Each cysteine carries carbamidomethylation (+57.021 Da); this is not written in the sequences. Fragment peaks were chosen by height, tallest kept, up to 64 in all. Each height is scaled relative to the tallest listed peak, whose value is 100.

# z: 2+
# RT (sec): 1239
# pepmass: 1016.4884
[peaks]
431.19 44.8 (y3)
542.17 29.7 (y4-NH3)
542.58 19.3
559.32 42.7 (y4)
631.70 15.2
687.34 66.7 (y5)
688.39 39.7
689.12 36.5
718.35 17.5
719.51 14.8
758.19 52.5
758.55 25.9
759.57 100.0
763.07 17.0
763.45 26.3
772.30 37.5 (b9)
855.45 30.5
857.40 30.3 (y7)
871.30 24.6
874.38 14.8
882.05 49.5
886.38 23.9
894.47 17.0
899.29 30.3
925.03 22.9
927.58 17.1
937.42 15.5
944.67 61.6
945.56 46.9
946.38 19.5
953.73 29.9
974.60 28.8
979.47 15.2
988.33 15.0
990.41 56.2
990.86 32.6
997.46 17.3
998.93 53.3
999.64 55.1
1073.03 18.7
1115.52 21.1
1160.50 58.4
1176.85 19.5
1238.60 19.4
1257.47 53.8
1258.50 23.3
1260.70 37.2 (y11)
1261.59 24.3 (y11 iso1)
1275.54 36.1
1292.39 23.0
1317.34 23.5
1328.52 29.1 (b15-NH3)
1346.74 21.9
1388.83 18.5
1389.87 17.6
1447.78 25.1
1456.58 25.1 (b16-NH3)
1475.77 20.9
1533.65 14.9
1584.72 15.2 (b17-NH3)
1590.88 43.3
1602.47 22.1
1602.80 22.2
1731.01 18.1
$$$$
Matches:
1. AAQATGSGQTSQSVAQQQQR (confidence 0.99)
PTMs: none
Molecular formula: C79H134N30O33
Calculated mass: 2030.9730 Da
Precursor mass error: -5.3 ppm
Backbone bonds with an ion: 5 of 19
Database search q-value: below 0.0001
Protein match: Formin-like protein (AB1Y20_001360, A0AB34KBH9)
Taxon: Prymnesium parvum
Precursor neutral mass: 2030.962 Da
Order not shown by the fragments: A1-Q9, T10-S13, V14-A15, Q18-R20

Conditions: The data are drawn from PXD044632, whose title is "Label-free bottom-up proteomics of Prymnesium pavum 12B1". The biological source of the sample is Prymnesium parvum. The sample: strain: 12B1; material: lyophilized cell pellet; extract: tryptic peptides (urea/SDS lysate). The digestion used trypsin. Fragmentation by CID; spectra measured on Orbitrap Fusion. Expect fragment mass errors of up to 0.5 m/z.